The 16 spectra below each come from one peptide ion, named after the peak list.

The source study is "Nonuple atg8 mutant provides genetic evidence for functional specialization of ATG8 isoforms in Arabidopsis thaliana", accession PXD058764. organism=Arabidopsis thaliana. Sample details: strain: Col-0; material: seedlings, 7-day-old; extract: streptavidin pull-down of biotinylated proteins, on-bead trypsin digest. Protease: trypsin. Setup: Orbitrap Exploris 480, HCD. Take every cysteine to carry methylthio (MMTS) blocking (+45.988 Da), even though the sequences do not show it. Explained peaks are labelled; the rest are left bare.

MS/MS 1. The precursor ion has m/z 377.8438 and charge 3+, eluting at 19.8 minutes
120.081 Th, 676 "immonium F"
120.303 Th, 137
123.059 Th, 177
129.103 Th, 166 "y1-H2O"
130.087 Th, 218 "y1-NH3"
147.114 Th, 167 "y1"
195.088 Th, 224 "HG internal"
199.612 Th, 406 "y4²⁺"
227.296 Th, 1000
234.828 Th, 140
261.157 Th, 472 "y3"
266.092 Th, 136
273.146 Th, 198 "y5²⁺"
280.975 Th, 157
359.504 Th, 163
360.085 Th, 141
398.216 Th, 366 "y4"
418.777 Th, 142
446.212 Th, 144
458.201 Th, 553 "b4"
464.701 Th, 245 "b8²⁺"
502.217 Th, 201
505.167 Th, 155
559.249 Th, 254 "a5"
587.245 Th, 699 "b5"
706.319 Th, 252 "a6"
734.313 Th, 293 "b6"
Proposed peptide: REGDEFHGGK, 0.99
Mods: none; Formula: C47H70N16O17; Monoisotopic mass: 1130.5105 Da; Mass error: -0.8 ppm; Explained intensity: 66%; Measured neutral mass: 1130.510 Da

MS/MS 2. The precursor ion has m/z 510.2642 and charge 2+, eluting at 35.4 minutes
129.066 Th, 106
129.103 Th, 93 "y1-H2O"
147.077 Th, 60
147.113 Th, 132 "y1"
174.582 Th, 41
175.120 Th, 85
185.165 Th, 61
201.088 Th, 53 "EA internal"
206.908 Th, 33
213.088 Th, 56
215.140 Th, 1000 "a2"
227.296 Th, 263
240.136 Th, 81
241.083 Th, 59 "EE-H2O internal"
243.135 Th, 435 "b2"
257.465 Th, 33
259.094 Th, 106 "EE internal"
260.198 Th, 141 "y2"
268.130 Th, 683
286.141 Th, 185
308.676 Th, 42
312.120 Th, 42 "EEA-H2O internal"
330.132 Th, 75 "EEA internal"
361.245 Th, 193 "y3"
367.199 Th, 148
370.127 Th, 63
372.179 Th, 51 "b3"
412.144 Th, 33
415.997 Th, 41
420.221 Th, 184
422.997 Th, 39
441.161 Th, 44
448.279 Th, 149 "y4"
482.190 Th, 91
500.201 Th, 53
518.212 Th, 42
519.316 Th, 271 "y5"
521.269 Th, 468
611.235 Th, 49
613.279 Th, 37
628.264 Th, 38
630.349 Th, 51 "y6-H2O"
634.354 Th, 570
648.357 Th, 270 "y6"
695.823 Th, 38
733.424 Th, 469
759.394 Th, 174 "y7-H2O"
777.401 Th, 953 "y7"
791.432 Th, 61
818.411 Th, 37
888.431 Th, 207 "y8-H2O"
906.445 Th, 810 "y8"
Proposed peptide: IEEEASTLK, 0.99
Mods: none; Formula: C43H74N10O18; Monoisotopic mass: 1018.5183 Da; Mass error: -4.3 ppm; Explained intensity: 55%; Measured neutral mass: 1018.514 Da

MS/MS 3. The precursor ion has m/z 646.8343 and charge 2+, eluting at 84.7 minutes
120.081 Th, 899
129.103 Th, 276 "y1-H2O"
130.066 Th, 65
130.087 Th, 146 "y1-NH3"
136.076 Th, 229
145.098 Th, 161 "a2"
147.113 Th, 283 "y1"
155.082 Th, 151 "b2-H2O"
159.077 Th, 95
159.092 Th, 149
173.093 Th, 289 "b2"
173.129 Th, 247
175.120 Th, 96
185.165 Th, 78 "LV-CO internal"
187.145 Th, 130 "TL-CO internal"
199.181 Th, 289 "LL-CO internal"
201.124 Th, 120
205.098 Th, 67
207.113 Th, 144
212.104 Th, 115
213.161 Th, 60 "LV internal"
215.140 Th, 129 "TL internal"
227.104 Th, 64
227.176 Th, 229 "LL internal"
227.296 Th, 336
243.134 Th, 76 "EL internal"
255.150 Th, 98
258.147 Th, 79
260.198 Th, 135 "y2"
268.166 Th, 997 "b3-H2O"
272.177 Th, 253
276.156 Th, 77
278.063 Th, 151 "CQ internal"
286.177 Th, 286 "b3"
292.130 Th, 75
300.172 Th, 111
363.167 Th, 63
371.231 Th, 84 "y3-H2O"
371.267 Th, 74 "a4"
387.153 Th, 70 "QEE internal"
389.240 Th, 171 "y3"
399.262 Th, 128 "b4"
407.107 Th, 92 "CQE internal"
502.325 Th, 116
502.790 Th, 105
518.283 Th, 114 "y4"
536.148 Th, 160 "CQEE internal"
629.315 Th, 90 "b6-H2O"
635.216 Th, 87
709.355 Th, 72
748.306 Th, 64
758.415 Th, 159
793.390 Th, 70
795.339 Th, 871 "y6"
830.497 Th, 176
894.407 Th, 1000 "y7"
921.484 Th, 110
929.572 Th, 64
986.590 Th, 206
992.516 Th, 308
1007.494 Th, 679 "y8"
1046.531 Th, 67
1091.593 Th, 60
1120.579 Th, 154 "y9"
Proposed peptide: ATLLVCQEELK, 0.99
Mods: only the fixed ones; Formula: C55H97N13O18S2; Monoisotopic mass: 1291.6516 Da; Mass error: +1.9 ppm; Explained intensity: 60%; Measured neutral mass: 1291.654 Da

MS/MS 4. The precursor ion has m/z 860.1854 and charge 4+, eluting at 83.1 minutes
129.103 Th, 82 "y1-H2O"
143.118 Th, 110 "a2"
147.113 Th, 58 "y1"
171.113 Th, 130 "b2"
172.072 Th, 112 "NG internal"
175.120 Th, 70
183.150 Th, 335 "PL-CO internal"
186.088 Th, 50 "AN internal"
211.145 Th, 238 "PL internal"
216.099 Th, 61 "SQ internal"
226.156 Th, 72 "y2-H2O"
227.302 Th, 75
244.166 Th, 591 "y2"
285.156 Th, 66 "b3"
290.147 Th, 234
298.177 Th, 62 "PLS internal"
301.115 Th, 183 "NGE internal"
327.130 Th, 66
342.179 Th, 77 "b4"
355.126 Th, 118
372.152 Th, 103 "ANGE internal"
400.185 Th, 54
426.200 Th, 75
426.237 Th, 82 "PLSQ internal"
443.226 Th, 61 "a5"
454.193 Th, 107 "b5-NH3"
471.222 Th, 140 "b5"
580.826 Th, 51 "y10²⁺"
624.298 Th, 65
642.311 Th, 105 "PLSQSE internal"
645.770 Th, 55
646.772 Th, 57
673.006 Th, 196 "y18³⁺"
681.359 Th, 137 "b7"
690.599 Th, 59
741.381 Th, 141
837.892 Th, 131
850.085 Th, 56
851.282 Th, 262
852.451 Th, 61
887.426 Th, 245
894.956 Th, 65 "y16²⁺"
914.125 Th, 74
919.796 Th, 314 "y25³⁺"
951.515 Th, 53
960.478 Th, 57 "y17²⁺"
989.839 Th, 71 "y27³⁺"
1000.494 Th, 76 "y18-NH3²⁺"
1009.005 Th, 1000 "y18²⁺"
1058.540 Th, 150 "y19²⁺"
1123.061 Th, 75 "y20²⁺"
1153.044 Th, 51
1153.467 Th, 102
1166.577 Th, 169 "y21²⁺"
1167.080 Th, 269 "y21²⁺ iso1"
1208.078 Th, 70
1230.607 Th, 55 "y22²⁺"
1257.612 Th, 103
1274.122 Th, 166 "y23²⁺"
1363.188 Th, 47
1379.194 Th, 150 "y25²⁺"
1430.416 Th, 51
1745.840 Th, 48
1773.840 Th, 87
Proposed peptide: VANGEPLPLSQSEVPMSGHAFEARIYAENVPK, 0.99
Mods: none; Formula: C152H237N41O48S; Monoisotopic mass: 3436.7085 Da; Mass error: +1.1 ppm; Explained intensity: 70%; Measured neutral mass: 3436.712 Da

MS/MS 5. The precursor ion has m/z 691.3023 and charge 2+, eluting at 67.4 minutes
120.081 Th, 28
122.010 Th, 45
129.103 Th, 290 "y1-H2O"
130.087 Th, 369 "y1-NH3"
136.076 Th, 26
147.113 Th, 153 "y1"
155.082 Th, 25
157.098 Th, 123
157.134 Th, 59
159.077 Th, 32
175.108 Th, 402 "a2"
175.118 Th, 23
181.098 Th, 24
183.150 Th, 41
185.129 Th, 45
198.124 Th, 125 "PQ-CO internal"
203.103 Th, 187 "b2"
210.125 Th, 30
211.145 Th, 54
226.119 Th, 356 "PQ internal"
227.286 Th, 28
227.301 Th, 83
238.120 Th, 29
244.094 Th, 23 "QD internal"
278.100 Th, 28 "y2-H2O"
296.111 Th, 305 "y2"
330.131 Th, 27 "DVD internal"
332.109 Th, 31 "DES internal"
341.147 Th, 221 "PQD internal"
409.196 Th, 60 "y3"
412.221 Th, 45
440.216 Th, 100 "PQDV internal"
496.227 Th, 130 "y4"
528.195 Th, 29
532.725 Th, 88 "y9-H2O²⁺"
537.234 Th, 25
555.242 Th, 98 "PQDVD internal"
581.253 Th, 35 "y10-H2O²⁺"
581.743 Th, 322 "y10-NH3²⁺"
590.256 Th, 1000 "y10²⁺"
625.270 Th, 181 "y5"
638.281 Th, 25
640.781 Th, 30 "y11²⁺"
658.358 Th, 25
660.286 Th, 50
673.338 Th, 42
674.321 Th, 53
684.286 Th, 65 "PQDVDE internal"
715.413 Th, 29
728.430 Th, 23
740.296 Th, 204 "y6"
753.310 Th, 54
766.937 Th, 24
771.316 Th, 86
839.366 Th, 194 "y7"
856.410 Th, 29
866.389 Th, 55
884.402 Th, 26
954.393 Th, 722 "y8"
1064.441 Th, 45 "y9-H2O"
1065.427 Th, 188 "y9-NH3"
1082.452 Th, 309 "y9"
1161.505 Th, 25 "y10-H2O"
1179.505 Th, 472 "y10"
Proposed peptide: TTPQDVDESICK, 0.99
Mods: only the fixed ones; Formula: C55H92N14O23S2; Monoisotopic mass: 1380.5901 Da; Mass error: -0.1 ppm; Explained intensity: 84%; Measured neutral mass: 1380.590 Da

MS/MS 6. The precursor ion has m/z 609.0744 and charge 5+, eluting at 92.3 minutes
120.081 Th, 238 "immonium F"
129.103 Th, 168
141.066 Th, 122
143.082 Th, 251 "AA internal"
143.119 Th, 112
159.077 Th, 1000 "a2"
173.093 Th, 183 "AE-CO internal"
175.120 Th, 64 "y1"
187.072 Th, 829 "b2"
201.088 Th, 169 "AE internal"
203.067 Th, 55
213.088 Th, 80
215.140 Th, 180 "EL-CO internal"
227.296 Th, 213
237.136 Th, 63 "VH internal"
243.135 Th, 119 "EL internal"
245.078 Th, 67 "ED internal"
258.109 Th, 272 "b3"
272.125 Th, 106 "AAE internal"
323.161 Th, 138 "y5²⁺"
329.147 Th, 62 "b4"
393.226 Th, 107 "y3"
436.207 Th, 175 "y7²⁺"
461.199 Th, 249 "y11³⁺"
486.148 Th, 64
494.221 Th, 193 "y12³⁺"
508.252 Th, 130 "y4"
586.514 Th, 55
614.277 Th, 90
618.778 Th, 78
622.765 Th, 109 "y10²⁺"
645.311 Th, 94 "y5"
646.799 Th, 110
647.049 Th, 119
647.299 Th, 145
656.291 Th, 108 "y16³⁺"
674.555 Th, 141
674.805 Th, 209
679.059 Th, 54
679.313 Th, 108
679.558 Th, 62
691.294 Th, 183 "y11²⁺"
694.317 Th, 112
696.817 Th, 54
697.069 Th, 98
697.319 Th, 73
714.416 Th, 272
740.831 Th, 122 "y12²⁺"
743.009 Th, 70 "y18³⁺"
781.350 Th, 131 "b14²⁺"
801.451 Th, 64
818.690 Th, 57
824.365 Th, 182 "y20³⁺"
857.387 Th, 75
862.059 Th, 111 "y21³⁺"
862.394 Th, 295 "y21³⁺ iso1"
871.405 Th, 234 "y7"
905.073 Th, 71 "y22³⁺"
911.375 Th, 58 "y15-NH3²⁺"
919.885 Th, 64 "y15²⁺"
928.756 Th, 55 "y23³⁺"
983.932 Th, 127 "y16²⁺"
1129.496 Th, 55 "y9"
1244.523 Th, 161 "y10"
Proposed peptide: DAAAELEDFIKQDDVHDEEPEHDAFR, 0.99
Mods: none; Formula: C130H189N35O50; Monoisotopic mass: 3040.3323 Da; Mass error: +1.1 ppm; Explained intensity: 71%; Measured neutral mass: 3040.336 Da

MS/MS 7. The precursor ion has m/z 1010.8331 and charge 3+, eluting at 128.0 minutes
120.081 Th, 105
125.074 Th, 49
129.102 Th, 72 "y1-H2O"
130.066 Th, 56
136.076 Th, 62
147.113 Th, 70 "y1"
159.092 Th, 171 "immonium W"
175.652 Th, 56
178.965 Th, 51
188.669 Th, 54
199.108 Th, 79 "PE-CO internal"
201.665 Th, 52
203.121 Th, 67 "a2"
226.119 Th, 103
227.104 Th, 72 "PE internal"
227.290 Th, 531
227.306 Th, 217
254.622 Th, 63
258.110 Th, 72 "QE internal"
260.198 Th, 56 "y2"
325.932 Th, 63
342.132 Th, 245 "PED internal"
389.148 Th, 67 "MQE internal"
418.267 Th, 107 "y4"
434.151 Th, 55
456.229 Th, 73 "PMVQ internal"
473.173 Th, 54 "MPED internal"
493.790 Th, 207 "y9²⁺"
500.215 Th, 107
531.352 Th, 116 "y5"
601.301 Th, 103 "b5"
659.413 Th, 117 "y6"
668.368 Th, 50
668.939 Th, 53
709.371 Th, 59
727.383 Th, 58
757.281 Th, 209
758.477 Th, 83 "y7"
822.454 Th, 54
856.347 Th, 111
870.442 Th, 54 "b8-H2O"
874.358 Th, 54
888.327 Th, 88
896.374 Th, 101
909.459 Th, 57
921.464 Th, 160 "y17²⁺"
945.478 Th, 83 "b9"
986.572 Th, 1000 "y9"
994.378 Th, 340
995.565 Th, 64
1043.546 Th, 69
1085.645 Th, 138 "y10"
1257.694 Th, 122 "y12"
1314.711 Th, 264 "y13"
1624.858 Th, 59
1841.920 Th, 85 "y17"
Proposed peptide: VMQELSSIGLMPEDWGGDVPMVQISALK, 0.90
Mods: none; Formula: C133H216N32O42S3; Monoisotopic mass: 3029.4912 Da; Mass error: -4.5 ppm; Explained intensity: 55%; Measured neutral mass: 3029.477 Da

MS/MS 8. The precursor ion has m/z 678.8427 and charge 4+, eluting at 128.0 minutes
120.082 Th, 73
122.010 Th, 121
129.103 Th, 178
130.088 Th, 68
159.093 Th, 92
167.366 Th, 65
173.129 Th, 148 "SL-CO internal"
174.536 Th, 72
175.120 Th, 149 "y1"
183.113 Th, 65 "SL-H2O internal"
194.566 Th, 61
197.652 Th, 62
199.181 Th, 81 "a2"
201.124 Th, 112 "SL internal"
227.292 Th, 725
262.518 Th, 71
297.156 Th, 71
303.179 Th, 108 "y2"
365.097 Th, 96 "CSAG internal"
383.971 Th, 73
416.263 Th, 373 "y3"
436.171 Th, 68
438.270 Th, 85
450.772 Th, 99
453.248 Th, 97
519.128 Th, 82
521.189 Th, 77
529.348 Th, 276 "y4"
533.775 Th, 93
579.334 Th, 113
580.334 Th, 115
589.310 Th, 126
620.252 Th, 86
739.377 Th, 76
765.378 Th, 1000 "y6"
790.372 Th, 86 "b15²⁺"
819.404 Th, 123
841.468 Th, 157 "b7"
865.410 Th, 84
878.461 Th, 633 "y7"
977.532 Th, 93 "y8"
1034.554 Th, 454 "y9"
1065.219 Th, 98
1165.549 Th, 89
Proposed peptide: ILKEEEVSSSLCSAGVGVISCIIQR, 0.90
Mods: only the fixed ones; Formula: C113H198N30O38S4; Monoisotopic mass: 2711.3366 Da; Mass error: +1.9 ppm; Explained intensity: 54%; Measured neutral mass: 2711.342 Da

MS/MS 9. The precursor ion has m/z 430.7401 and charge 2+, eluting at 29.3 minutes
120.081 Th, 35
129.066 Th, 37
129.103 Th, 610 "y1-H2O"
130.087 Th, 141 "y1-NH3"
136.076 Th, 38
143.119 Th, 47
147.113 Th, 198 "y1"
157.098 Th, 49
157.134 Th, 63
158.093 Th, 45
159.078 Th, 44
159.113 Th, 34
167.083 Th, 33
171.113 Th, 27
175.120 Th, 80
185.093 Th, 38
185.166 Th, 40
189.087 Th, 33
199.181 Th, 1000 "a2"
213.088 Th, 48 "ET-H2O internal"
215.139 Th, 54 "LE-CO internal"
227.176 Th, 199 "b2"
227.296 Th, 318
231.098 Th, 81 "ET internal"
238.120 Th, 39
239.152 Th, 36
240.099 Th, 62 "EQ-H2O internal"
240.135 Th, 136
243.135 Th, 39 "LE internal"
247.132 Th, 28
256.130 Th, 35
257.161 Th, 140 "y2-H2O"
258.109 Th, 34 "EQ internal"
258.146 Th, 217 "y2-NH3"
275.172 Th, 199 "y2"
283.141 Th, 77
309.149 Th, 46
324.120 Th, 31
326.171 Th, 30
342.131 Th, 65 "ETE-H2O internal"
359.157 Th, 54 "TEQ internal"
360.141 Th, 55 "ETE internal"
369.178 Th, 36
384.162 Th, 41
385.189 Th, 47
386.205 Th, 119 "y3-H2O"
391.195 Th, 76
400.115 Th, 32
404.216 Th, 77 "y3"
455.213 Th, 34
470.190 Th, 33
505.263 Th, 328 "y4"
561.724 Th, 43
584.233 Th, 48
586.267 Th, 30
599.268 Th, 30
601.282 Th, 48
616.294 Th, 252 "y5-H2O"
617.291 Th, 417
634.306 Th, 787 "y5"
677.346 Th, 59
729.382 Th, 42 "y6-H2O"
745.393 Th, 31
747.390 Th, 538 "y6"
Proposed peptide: LLETEQK, 0.99
Mods: none; Formula: C37H65N9O14; Monoisotopic mass: 859.4651 Da; Mass error: +0.6 ppm; Explained intensity: 69%; Measured neutral mass: 859.466 Da

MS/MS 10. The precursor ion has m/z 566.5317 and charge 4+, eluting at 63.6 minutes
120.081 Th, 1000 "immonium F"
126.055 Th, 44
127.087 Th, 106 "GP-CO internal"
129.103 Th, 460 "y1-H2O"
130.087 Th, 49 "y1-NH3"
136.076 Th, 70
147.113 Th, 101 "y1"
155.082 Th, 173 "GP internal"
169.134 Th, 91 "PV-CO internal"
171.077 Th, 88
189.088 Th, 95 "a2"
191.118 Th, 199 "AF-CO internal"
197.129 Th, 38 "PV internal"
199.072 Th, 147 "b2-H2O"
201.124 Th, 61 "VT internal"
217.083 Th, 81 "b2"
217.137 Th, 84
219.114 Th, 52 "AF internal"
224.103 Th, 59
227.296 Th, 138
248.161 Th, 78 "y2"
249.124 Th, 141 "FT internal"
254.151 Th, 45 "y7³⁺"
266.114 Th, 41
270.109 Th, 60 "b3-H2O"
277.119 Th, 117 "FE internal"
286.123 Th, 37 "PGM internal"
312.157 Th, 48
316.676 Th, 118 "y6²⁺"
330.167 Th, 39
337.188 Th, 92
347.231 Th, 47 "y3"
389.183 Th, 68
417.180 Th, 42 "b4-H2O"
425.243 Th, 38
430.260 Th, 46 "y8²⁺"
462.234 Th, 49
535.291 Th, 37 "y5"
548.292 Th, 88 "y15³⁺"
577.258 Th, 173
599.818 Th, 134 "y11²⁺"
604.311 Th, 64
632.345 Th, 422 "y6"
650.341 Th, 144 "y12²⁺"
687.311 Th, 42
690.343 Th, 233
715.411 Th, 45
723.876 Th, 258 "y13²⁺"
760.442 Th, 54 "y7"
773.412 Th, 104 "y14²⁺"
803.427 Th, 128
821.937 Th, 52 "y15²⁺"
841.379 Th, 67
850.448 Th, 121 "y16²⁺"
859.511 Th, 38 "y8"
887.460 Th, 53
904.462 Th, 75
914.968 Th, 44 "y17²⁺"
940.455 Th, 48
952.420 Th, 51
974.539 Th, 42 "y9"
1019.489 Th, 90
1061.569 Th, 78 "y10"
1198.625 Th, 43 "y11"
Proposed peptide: ESAFEGPVFTHSDVKPGMVTK, 0.99
Mods: none; Formula: C101H155N25O32S; Monoisotopic mass: 2262.0991 Da; Mass error: -0.6 ppm; Explained intensity: 72%; Measured neutral mass: 2262.098 Da

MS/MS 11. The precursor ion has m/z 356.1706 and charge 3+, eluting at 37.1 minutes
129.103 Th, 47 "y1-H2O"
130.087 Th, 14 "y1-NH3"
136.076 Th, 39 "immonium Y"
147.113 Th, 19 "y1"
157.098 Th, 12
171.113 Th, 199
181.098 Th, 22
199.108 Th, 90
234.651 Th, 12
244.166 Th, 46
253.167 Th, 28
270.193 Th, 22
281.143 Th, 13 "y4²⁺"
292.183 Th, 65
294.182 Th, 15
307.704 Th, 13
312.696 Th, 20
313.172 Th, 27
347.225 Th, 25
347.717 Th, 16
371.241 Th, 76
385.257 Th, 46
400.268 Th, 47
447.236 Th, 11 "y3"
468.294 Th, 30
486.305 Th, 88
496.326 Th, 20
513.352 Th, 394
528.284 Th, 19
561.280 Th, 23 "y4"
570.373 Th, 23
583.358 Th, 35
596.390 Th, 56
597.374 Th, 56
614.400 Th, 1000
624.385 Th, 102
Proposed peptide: DNYINYHK, 0.90
Mods: none; Formula: C48H67N13O15; Monoisotopic mass: 1065.4880 Da; Mass error: +1.9 ppm; Explained intensity: 6%; Measured neutral mass: 1065.490 Da

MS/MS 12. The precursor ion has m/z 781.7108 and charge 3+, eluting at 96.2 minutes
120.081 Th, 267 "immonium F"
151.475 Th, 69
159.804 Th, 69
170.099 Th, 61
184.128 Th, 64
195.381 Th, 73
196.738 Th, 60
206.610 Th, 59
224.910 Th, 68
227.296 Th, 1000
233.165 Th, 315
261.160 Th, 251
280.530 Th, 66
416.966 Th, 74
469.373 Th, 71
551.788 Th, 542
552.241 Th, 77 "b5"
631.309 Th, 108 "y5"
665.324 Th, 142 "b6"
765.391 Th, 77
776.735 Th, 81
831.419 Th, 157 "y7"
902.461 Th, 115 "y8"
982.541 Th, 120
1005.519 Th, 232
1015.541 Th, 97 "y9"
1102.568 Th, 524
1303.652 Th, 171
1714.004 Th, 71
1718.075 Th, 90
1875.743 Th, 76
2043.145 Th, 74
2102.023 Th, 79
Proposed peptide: EVHDAIVSSM[Oxidation]QDLATVFSSYK, 0.90
Mods: oxidation on M10; Formula: C102H159N25O36S; Monoisotopic mass: 2342.1100 Da; Mass error: +0.2 ppm; Explained intensity: 18%; Measured neutral mass: 2342.111 Da

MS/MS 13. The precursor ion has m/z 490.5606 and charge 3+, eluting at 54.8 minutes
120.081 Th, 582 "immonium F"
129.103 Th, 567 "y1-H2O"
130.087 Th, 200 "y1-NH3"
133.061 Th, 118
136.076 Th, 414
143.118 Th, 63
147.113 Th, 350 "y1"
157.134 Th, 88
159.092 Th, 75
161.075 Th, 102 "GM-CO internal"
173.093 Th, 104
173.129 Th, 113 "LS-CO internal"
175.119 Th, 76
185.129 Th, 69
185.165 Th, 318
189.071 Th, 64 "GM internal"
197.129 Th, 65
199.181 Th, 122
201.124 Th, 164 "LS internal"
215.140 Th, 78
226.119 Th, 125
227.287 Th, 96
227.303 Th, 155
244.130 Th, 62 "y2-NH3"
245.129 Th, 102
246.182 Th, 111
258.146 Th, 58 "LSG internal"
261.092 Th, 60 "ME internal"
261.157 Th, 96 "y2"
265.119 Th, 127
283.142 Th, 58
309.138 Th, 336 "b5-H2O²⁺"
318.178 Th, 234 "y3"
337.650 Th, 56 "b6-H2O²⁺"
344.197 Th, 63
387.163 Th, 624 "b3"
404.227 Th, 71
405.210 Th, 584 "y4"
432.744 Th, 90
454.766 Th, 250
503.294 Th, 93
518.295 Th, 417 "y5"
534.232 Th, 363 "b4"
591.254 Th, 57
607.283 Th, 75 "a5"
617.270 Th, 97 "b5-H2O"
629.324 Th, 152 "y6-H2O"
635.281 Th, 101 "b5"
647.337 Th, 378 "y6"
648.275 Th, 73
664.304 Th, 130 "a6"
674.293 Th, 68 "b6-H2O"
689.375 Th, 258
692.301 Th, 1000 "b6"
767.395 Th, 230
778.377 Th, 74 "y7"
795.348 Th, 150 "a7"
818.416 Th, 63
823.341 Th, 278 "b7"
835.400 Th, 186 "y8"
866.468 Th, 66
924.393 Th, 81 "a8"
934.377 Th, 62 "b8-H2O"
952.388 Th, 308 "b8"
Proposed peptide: RDDFTGMELSGNK, 0.99
Mods: none; Formula: C60H96N18O23S; Monoisotopic mass: 1468.6616 Da; Mass error: -1.1 ppm; Explained intensity: 69%; Measured neutral mass: 1468.660 Da

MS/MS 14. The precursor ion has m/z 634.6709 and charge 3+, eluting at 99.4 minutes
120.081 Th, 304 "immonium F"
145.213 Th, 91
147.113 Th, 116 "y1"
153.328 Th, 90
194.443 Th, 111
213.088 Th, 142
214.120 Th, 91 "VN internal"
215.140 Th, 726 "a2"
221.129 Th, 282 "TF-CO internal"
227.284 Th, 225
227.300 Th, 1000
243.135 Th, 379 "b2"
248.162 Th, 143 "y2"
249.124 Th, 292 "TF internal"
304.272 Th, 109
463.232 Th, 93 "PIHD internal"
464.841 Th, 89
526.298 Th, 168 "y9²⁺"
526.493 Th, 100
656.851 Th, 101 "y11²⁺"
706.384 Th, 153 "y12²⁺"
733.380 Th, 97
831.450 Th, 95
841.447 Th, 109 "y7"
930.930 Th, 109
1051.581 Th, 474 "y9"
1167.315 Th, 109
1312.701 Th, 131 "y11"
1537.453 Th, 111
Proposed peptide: LETFVNFPIHDLDLTK, 0.90
Mods: none; Formula: C89H136N20O26; Monoisotopic mass: 1900.9935 Da; Mass error: -1.4 ppm; Explained intensity: 59%; Measured neutral mass: 1900.991 Da

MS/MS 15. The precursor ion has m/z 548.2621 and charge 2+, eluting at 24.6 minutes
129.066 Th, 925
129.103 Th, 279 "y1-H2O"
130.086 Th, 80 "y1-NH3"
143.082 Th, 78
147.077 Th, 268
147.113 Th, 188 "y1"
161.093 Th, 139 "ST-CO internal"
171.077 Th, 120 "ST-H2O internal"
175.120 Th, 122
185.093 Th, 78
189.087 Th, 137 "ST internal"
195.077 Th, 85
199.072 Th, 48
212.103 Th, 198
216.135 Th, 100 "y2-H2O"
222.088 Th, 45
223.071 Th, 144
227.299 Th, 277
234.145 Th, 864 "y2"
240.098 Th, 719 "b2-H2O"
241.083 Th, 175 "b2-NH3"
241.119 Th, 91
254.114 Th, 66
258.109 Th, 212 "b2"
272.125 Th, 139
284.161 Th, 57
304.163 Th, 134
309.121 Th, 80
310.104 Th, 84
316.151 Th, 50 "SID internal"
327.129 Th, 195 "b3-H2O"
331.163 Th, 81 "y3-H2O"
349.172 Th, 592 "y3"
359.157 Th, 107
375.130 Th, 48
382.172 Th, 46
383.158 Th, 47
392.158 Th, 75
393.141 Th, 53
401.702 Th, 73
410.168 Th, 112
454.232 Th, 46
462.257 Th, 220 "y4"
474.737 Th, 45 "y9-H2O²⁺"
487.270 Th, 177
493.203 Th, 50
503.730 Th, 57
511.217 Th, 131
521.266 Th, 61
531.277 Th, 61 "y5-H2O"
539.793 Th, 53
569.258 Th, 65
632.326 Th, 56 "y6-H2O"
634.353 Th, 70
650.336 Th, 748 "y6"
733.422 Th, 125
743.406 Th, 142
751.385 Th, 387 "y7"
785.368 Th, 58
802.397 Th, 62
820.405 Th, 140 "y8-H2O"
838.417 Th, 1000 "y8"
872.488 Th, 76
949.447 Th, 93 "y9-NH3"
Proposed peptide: EQSTTSIDSK, 0.99
Mods: none; Formula: C43H74N12O21; Monoisotopic mass: 1094.5091 Da; Mass error: +0.5 ppm; Explained intensity: 59%; Measured neutral mass: 1094.510 Da

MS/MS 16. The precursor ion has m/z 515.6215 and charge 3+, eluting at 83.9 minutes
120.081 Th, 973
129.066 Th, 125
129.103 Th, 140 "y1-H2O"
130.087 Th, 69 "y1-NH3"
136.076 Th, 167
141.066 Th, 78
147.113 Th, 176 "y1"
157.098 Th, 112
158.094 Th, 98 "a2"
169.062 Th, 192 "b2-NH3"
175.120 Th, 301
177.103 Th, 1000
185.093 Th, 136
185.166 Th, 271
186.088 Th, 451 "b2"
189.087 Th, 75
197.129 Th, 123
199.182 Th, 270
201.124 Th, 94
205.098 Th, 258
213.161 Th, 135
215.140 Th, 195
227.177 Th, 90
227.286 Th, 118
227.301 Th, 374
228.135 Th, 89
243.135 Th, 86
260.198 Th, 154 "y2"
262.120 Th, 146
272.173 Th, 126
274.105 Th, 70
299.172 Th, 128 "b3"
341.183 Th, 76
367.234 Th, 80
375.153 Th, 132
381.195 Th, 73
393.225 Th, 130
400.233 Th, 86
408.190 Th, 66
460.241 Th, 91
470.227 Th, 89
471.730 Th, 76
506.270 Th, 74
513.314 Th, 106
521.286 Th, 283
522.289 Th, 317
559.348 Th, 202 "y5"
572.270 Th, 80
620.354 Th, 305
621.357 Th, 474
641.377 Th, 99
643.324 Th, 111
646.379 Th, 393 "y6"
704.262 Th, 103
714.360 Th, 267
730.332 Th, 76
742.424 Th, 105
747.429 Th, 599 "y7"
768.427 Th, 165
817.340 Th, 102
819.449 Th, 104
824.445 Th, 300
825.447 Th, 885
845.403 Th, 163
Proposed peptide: GQLIESGITSADILK, 0.99
Mods: none; Formula: C67H117N17O24; Monoisotopic mass: 1543.8457 Da; Mass error: -2.0 ppm; Explained intensity: 20%; Measured neutral mass: 1543.843 Da